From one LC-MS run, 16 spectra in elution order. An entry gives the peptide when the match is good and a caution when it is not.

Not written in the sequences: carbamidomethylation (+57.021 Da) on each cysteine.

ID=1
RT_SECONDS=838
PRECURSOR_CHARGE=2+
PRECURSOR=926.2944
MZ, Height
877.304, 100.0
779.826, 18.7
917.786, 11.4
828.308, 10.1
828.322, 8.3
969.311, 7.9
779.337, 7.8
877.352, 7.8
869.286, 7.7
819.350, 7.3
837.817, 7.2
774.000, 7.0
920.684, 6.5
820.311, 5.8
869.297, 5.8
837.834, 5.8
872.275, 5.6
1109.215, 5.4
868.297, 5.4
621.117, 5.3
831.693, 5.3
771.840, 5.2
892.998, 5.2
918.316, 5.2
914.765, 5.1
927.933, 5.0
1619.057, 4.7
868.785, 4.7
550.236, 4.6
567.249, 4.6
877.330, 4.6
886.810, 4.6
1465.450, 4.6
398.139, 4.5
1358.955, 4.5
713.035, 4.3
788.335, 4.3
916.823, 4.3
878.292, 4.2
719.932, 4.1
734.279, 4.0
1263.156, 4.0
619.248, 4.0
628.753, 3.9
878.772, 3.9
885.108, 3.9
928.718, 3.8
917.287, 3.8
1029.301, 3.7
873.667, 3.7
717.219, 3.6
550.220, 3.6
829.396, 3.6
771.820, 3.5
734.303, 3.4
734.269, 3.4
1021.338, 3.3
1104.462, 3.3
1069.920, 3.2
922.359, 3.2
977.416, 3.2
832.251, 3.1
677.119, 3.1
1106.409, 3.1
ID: DRDYS[Phospho]DHPS[Phospho]GGSY[Phospho]R
Probability: 30%
Runners-up: DRDYS[Phospho]DHPSGGS[Phospho]Y[Phospho]R [25%]; DRDYS[Phospho]DHPS[Phospho]GGS[Phospho]YR [20%]; something unlisted [25%]
Same sequence; the site is what is uncertain.
Peak annotations (top candidate): 877.30: prec-H3PO4 2+ | 917.79: prec-NH3 2+ | 969.31: b7 | 869.29: y13 2+ 13C | 868.79: y13 2+ | 1465.45: y11 | 734.28: b6-H3PO4 | 619.25: b5-H3PO4 | 917.29: prec-H2O 2+ | 717.22: b5 | 550.22: b4 | 922.36: y8-H3PO4 | 832.25: b6

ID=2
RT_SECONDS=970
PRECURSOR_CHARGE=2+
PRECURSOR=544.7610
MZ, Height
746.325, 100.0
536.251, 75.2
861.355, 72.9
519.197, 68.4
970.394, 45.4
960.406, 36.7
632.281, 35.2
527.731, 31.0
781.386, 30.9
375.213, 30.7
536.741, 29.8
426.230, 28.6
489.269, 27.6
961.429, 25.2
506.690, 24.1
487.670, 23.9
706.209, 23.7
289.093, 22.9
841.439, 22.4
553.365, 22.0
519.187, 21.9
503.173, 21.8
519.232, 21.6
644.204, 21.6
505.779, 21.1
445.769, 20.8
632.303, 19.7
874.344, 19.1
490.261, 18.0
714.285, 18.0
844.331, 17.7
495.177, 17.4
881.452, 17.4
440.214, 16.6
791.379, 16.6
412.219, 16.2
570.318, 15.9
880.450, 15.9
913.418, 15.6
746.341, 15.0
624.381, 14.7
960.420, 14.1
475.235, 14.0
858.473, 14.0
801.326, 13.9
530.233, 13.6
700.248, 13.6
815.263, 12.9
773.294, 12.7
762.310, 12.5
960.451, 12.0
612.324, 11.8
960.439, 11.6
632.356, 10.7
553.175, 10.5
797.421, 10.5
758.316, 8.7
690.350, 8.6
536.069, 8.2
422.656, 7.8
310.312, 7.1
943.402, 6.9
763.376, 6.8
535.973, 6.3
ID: KVDNLTY[Phospho]R
Probability: 99%
Backbone bonds with an ion: 5 of 7
Peak annotations: 746.33: y5 | 536.25: prec-NH3 2+ | 861.36: y6 | 519.20: y3 | 632.28: y4 | 844.33: y6-NH3 | 440.21: b4-NH3 | 960.42: y7 | 943.40: y7-NH3

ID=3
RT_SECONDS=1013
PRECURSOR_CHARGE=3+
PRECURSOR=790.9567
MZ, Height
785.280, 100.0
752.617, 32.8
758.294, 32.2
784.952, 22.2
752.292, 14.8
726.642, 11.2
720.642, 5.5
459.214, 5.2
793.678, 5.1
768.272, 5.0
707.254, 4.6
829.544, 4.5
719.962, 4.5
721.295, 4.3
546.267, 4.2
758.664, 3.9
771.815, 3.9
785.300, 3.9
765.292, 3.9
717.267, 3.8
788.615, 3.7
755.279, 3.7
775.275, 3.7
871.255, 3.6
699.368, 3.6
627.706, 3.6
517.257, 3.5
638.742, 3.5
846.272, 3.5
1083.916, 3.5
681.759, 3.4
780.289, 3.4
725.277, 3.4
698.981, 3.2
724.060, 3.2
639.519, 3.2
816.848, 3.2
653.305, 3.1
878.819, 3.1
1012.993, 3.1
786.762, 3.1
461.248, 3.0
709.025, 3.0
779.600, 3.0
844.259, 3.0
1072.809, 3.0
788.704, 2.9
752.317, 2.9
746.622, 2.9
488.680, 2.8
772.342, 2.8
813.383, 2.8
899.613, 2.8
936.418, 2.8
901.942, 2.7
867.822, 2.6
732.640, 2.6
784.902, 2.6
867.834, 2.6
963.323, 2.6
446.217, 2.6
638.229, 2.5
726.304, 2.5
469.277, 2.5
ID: no confident match

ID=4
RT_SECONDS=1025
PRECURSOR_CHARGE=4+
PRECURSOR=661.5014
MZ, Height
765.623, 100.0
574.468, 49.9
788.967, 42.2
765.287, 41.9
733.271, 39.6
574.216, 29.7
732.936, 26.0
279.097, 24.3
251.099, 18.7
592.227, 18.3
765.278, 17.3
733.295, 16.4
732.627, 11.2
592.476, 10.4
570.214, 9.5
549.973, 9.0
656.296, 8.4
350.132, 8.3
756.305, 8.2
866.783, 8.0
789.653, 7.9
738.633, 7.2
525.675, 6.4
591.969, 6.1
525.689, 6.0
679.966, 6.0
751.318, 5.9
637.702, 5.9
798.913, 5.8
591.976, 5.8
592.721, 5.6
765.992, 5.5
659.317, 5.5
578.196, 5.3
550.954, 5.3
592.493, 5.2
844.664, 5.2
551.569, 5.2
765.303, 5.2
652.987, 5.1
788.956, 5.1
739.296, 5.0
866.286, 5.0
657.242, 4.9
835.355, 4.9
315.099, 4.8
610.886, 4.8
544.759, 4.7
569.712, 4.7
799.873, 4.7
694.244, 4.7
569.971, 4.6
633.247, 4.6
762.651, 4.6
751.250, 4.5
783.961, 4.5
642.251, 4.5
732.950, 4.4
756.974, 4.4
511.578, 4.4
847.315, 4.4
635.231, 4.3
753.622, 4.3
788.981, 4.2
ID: none found

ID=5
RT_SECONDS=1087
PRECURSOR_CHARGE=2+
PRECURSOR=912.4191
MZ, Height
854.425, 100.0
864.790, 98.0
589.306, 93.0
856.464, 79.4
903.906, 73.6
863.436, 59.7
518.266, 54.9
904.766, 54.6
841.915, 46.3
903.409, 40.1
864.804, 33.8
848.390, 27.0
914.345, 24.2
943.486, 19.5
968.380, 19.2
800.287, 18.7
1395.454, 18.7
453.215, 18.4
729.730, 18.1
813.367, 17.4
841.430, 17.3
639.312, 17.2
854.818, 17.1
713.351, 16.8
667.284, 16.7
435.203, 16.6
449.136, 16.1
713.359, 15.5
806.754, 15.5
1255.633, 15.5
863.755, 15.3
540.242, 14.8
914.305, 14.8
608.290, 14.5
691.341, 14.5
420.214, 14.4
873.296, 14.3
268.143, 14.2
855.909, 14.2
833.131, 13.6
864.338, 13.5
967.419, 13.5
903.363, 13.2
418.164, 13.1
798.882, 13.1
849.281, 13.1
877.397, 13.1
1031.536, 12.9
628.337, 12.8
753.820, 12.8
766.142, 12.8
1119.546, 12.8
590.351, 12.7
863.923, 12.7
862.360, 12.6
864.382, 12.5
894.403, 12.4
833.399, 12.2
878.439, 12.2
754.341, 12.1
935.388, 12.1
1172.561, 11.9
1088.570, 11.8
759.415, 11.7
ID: AGTATS[Phospho]PAGSSPAVAGGTQR
Probability: 70%
Runners-up: AGTAT[Phospho]SPAGSSPAVAGGTQR [15%]; something unlisted [15%]
Same sequence; the site is what is uncertain.
Species: Homo sapiens
Peak annotations (top candidate): 589.31: y6 | 856.46: y9 | 903.91: prec-NH3 2+ | 863.44: prec-H3PO4 2+ | 518.27: y5 | 903.41: prec-H2O 2+ | 848.39: y18 2+ | 943.49: y10 | 968.38: b11 | 639.31: b8-H3PO4 | 713.36: y16-H3PO4 2+ | 1255.63: y14 | 753.82: y16-NH3 2+ | 759.42: y8

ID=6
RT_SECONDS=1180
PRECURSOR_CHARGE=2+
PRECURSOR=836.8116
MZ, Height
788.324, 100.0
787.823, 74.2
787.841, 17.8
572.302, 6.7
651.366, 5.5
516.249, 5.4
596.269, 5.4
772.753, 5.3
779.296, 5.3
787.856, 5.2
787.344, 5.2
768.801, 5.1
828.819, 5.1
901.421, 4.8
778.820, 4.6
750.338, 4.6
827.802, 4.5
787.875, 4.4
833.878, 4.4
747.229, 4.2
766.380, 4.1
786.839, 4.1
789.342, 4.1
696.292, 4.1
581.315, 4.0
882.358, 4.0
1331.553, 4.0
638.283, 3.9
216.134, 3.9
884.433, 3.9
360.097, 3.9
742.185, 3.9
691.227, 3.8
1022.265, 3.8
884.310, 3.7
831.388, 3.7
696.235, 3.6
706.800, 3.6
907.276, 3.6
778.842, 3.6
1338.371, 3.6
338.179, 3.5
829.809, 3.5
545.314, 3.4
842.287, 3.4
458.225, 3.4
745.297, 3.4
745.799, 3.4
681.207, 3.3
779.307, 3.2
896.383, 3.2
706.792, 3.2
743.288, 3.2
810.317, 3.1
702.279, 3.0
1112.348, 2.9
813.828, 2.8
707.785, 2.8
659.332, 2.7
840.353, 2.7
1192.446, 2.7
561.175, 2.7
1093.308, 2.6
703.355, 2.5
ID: DS[Phospho]DEDQHDAYLER
Probability: 30%
Runners-up: something unlisted [70%]
Peak annotations: 787.82: prec-H3PO4 2+ | 516.25: y8 2+ | 779.30: y12 2+ | 827.80: prec-H2O 2+ | 766.38: y6 | 638.28: y10 2+ | 1022.27: b8 | 1093.31: b9

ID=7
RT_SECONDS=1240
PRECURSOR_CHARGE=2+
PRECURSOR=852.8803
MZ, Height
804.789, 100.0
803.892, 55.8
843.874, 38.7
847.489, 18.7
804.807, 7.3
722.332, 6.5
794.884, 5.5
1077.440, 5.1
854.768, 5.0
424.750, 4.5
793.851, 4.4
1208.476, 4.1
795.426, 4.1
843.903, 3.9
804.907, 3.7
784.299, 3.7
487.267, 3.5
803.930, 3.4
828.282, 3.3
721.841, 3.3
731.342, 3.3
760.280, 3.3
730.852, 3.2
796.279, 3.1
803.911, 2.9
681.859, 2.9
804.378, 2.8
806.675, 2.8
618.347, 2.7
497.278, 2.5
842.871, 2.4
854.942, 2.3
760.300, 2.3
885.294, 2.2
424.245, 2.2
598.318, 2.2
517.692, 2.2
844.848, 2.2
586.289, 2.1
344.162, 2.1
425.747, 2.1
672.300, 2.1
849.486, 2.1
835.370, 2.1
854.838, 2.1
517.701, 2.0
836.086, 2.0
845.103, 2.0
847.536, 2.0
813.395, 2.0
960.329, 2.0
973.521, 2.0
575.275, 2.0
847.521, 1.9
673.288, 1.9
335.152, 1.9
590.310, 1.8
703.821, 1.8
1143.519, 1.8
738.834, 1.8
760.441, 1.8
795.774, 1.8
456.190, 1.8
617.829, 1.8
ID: ASGAGSEFQDQT[Phospho]RIR via the M+2 peak
Probability: 35%
Runners-up: something unlisted [65%]
Peak annotations: 842.87: prec-H2O 2+ | 344.16: b5 | 835.37: b9 | 1143.52: y8

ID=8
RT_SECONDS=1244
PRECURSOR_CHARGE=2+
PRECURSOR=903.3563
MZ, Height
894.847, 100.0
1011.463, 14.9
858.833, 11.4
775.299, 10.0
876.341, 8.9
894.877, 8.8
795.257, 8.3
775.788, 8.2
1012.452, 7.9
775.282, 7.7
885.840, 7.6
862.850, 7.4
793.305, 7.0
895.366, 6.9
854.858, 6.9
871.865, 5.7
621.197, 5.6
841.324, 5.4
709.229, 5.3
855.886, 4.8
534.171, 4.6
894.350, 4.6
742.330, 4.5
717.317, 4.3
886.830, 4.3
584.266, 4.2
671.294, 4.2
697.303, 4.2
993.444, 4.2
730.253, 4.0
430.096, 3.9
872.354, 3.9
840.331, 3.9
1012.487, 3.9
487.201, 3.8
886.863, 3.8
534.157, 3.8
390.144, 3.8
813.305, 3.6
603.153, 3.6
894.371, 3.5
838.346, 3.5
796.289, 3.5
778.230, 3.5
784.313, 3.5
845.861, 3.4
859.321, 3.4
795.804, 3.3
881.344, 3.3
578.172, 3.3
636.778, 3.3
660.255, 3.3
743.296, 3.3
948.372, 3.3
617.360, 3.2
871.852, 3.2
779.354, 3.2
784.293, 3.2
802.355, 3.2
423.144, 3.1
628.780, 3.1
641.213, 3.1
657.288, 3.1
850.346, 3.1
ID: TNWTGHGGTVSSSSY[Phospho]NA
Probability: 25%
Runners-up: TNWTGHGGTVSSSS[Phospho]YNA [20%]; TNWTGHGGTVS[Phospho]SSSYNA [10%]; TNWTGHGGTVSS[Phospho]SSYNA [5%]; something unlisted [40%]
Same sequence; the site is what is uncertain.
Peak annotations (top candidate): 894.85: prec-NH3 2+ | 1011.46: b10 | 858.83: b16 2+ | 795.26: y7 | 793.31: b15-NH3 2+ | 895.37: b9-NH3 | 621.20: y5 | 894.35: prec-H2O 2+ | 584.27: b12-H2O 2+ | 671.29: b14-H2O 2+ | 697.30: b6 | 993.44: b10-H2O | 430.10: y3-NH3 | 534.16: y4 | 894.37: b9-H2O | 778.23: y7-NH3 | 795.80: y15 2+ | 636.78: b13 2+

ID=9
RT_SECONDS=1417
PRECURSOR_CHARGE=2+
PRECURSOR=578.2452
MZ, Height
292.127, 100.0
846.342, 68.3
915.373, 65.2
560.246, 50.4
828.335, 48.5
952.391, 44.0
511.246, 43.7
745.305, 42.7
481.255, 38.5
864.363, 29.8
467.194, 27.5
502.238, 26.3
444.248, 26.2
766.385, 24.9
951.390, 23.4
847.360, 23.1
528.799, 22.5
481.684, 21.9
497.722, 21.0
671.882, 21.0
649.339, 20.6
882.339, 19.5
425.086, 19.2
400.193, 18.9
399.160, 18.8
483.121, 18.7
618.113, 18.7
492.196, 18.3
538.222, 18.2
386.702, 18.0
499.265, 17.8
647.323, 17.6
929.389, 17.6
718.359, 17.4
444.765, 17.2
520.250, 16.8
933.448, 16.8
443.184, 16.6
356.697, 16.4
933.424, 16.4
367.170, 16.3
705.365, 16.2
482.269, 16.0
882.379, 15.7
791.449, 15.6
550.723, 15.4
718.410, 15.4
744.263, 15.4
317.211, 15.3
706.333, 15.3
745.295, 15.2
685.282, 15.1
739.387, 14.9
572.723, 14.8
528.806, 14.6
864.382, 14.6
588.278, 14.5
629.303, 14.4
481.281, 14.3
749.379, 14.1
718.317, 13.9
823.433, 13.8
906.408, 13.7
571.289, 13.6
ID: ARPSS[Phospho]PSTSW
Probability: 30%
Runners-up: ARPS[Phospho]SPSTSW [10%]; something unlisted [60%]
Same sequence; the site is what is uncertain.
Peak annotations (top candidate): 292.13: y2 | 846.34: b8-H2O | 745.31: b7-H2O | 481.26: b5-H3PO4 | 864.36: b8 | 467.19: b9-H2O 2+ | 766.39: b8-H3PO4 | 951.39: b9 | 744.26: y6

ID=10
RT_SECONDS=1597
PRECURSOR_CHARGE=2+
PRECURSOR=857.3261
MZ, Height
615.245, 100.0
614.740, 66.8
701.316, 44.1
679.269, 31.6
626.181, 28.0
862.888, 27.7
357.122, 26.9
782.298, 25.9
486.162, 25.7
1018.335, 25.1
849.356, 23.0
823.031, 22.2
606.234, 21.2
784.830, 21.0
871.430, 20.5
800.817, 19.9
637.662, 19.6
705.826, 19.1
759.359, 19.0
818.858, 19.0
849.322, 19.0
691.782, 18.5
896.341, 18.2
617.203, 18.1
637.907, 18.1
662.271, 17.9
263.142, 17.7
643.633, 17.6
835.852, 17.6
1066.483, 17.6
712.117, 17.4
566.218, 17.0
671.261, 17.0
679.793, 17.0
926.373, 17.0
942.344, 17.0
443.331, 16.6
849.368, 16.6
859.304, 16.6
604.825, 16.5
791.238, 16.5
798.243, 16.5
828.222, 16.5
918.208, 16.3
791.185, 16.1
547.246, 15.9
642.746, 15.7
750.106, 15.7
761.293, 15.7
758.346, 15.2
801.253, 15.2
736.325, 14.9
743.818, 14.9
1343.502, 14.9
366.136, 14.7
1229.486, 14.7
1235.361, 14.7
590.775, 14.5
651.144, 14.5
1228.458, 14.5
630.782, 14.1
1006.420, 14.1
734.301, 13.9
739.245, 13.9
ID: Y[Phospho]LEPLY[Phospho]NDY[Phospho]RK
Probability: 30%
Runners-up: something unlisted [70%]
Peak annotations: 615.25: y8 2+ 13C | 614.74: y8 2+ | 679.27: y9 2+ | 357.12: b2 | 486.16: b3 | 1018.34: y6 | 606.23: y8-NH3 2+ | 566.22: y7 2+ | 1228.46: y8

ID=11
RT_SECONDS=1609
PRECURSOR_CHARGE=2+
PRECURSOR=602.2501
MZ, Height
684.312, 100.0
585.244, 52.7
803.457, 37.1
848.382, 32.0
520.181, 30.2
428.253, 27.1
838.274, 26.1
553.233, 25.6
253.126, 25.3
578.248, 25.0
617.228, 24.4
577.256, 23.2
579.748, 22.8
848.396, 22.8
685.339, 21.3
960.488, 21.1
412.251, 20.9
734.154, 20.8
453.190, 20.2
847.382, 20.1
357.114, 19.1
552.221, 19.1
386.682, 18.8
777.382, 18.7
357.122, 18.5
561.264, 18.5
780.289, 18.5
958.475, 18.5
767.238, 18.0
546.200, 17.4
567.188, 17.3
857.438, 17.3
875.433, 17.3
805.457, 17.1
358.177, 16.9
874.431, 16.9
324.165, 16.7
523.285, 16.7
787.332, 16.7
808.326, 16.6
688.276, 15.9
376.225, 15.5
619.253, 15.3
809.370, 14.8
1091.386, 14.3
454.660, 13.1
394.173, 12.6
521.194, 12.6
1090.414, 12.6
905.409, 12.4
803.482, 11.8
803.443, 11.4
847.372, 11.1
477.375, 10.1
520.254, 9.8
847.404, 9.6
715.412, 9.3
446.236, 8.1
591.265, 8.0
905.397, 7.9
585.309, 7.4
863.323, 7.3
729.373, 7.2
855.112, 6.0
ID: LY[Phospho]YVCTAPH
Probability: 99%
Backbone bonds with an ion: 6 of 8 | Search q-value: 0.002 | Species: Homo sapiens
Peak annotations: 684.31: y6 | 585.24: y5 | 520.18: b3 | 253.13: y2 | 357.12: b2 | 324.17: y3 | 619.25: b4 | 1090.41: y8 | 847.37: y7

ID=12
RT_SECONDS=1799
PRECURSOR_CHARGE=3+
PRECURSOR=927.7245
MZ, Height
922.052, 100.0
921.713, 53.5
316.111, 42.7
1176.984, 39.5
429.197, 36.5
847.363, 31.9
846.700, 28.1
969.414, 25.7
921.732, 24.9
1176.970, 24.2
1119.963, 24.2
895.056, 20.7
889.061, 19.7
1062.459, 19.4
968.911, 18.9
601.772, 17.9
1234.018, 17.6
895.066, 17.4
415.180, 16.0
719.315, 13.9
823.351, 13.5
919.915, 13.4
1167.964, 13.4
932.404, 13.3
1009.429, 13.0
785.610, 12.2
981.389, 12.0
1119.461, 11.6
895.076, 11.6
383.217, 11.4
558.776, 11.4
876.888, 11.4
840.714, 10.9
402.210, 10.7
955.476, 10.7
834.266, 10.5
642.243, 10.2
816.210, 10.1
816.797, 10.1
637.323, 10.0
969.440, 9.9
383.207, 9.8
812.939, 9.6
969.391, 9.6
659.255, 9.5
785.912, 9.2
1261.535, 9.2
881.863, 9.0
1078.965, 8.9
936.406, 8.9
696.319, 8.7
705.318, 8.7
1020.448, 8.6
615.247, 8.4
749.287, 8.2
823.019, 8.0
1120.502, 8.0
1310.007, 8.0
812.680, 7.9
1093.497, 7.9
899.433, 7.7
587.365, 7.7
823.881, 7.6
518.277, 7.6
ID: EDALDDSVSSSSVHAS[Phospho]PLAS[Phospho]S[Phospho]PVRK
Probability: 20%
Runners-up: EDALDDSVSSSS[Phospho]VHAS[Phospho]PLASS[Phospho]PVRK [15%]; EDALDDSVSSS[Phospho]SVHAS[Phospho]PLASS[Phospho]PVRK [10%]; EDALDDSVSSSS[Phospho]VHAS[Phospho]PLAS[Phospho]SPVRK [5%]; something unlisted [50%]
Same sequence; the site is what is uncertain.
Peak annotations (top candidate): 922.05: prec-NH3 3+ | 921.71: prec-H2O 3+ | 316.11: b3 | 1176.98: y21 2+ | 429.20: b4 | 969.41: y17 2+ 13C | 1119.96: y20 2+ 13C | 895.06: prec-H3PO4 3+ | 968.91: y17 2+ | 415.18: internal DALD | 919.92: y17-H3PO4 2+ | 1167.96: y21-H2O 2+ | 1009.43: b20-H3PO4 2+ | 1119.46: y20 2+ | 969.44: y18-H3PO4 2+ | 659.26: b6 | 881.86: y15 2+ | 696.32: y12-H3PO4 2+

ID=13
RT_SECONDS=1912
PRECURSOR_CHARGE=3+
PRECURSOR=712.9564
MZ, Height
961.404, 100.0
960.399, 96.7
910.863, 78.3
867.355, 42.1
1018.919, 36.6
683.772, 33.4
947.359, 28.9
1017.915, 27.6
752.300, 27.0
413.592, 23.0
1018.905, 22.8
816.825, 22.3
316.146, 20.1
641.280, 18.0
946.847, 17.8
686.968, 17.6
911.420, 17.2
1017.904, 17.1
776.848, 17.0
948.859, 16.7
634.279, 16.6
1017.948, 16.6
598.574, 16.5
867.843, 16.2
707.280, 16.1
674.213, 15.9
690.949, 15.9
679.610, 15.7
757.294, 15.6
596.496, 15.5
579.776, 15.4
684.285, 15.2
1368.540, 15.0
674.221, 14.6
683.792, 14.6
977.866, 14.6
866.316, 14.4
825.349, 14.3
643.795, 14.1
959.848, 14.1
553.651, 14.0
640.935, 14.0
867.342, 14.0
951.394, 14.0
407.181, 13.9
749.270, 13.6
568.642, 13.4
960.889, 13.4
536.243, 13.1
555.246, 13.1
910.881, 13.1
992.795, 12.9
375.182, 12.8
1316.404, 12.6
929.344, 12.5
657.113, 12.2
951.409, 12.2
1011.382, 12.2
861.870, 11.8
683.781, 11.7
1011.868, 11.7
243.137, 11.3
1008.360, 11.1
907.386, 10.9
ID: TDVSTEHPPFY[Phospho]Y[Phospho]NIHR via the M+1 peak
Probability: 55%
Runners-up: something unlisted [45%]
Peak annotations: 960.40: y14 2+ | 910.86: y13 2+ | 683.77: y9 2+ | 1017.92: y15 2+ | 752.30: y10 2+ | 816.83: y11 2+ | 316.15: b3 | 867.84: y12 2+ 13C | 867.34: y12 2+ | 951.39: y14-H2O 2+

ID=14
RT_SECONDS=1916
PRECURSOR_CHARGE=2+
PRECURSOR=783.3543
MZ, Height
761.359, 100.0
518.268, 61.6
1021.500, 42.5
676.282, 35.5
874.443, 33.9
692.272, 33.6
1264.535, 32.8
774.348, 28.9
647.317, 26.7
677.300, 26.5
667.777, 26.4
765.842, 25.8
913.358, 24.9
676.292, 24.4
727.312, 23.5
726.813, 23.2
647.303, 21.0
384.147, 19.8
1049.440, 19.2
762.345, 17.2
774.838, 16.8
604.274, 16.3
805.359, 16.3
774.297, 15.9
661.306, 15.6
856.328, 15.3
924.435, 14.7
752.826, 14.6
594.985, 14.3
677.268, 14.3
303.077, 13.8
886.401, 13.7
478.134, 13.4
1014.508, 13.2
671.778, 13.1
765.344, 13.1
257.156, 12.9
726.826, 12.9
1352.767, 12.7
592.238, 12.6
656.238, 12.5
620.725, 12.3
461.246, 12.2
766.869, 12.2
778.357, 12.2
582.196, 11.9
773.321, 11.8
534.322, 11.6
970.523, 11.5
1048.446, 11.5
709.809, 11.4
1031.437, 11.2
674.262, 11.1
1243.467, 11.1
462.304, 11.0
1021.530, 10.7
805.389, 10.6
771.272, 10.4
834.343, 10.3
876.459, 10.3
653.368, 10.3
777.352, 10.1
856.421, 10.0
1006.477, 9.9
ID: ITSY[Phospho]FLNEGSQAR
Probability: 99%
Backbone bonds with an ion: 9 of 12 | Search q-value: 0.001 | Species: Homo sapiens
Peak annotations: 761.36: y7 | 518.27: y5 | 1021.50: y9 | 874.44: y8 | 692.27: b5 | 1264.54: y10 | 774.35: prec-H2O 2+ | 647.32: y6 | 667.78: y11-NH3 2+ | 676.29: y11 2+ | 727.31: y12 2+ 13C | 726.81: y12 2+ | 774.84: prec-NH3 2+ | 805.36: b6 | 461.25: y4 | 1048.45: b8 | 674.26: b5-H2O | 856.42: y8-H2O

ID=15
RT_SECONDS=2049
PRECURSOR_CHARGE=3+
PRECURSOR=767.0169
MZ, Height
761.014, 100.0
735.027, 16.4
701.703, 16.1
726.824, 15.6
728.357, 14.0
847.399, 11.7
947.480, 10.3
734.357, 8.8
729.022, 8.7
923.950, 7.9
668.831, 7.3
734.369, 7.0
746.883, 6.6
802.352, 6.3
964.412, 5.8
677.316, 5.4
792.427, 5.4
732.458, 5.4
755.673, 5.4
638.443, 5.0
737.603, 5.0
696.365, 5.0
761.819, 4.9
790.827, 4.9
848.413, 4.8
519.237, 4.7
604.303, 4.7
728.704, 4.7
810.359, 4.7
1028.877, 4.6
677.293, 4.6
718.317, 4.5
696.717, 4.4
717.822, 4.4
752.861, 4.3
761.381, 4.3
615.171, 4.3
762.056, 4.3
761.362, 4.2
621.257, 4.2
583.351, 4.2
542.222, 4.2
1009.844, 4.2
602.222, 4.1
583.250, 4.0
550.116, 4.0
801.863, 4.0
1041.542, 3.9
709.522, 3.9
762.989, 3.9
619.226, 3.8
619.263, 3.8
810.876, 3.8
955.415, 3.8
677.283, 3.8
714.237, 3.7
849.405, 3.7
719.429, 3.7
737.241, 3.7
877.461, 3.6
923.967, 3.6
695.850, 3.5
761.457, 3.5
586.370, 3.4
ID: ERS[Phospho]PS[Phospho]PLRGNVVPS[Phospho]PLPTR
Probability: 30%
Runners-up: something unlisted [70%]
Peak annotations: 761.01: prec-H2O 3+ | 726.82: b12 2+ | 847.40: y7 | 734.36: prec-H3PO4 3+ | 923.95: y16 2+ | 677.29: b11 2+ | 718.32: b12-NH3 2+ | 717.82: b12-H2O 2+ | 583.35: y5 | 542.22: b8 2+ | 619.23: b5-H3PO4 | 955.42: b16-NH3 2+

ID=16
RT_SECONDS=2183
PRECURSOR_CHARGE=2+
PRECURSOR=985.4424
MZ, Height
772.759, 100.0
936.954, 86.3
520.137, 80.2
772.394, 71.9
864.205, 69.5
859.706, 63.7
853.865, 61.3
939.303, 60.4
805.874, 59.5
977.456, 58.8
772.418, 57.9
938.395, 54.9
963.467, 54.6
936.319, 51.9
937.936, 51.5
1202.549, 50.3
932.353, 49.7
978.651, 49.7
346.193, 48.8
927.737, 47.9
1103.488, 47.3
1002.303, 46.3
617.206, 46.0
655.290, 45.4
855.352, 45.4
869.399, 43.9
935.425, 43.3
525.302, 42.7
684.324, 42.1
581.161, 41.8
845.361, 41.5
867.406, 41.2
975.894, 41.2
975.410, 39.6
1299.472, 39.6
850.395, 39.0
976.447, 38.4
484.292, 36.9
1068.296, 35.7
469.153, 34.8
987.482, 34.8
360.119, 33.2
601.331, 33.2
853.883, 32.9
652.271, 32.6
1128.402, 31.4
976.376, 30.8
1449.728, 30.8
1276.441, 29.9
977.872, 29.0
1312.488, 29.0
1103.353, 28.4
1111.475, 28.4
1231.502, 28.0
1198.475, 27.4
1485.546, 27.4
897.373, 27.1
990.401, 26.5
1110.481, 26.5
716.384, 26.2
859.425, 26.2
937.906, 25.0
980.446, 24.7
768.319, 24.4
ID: PSNILY[Phospho]VDESGNPESIR
Probability: 70%
Runners-up: something unlisted [30%]
Peak annotations: 772.39: y7 | 1202.55: y11 | 1103.49: y10 | 525.30: b5 | 867.41: b7 | 976.45: prec-H2O 2+ | 601.33: y5 | 1111.48: b9 | 859.43: y8 | 768.32: b6

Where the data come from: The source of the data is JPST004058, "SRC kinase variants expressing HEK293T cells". The sample is from Homo sapiens. Sample conditions: strain: HEK293T; material: cell lysate; extract: TiO2 phosphopeptide enrichment. Proteolysis: trypsin.